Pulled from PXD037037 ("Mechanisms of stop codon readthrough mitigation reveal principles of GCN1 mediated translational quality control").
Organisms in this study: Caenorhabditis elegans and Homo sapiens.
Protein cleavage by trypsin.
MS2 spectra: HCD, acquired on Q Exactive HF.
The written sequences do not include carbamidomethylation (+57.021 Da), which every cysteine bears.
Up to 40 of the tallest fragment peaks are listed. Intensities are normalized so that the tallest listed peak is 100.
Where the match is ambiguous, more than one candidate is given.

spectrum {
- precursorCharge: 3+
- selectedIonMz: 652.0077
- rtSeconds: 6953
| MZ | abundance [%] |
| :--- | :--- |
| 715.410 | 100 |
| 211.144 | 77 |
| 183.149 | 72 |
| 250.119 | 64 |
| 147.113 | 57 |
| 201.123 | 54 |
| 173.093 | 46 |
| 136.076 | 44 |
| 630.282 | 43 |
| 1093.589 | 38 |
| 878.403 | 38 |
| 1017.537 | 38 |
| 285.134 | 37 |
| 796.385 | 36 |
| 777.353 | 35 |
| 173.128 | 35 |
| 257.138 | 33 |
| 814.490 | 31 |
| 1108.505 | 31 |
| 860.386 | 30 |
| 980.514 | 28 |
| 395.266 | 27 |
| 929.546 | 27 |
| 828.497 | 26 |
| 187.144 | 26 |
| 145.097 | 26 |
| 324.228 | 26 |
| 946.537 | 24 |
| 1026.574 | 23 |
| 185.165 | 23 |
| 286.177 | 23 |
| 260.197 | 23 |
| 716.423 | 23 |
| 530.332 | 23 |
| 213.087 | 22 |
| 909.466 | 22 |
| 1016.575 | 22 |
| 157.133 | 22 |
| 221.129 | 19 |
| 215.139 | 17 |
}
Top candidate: TRNEEFTFTLGQGNVIK
Confidence: 0.99
Modified residues: none
Chemical formula: C86H136N24O28
Explained intensity: 31%
Cleavages seen: 9 of 16
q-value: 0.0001
From protein: peptidylprolyl isomerase (fkb-1, Q20107)
Residues: 67-83
Labelled peaks:
y7 715.410
y1 147.113
b5 630.282
b7 878.403
b6 777.353
b9-H2O 1108.505
b7-H2O 860.386
y9 929.546
y8 828.497
y2 260.197
y5 530.332